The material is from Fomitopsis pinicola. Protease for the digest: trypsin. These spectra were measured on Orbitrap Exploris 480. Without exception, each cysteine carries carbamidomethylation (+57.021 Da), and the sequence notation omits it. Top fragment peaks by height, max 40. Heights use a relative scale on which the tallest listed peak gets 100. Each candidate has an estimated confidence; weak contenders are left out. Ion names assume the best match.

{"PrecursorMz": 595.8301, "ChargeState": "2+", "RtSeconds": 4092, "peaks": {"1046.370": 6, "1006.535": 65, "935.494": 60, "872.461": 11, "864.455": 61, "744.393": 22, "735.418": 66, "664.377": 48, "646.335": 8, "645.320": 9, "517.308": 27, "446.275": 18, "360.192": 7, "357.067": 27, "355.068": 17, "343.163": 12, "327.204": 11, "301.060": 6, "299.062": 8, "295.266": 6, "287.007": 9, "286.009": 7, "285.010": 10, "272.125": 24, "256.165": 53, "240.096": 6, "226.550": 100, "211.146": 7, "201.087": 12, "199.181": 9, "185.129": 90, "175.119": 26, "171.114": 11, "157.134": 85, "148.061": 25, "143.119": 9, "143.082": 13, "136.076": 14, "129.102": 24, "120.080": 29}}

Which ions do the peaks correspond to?
120.080 -> immonium F, 143.082 -> int AA, 157.134 -> a2, 175.119 -> y1, 185.129 -> b2, 201.087 -> int AE, 256.165 -> b3, 272.125 -> int AAE, 327.204 -> b4, 343.163 -> int AAEA, 446.275 -> y4, 517.308 -> y5, 664.377 -> y6, 735.418 -> y7, 864.455 -> y8, 935.494 -> y9, 1006.535 -> y10

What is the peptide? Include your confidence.
ALAAEAFASALR
Confidence: almost certain